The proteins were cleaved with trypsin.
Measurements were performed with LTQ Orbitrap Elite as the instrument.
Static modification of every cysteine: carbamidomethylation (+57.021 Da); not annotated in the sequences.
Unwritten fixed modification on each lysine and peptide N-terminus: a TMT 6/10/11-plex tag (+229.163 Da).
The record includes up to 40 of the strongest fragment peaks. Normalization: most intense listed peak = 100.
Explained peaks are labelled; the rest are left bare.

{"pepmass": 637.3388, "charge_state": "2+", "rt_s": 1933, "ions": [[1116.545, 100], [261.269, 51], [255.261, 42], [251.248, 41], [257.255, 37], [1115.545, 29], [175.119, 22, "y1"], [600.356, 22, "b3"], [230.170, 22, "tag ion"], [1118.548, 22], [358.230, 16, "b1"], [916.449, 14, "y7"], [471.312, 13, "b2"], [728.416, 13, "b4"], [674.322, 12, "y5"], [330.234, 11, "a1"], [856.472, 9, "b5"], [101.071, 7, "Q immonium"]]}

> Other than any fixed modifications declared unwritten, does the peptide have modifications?
Modifications to report: none.

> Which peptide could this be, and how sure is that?
QLEQQNER
Posterior probability: 99%

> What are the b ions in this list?
b1, b2, b3, b4 and b5.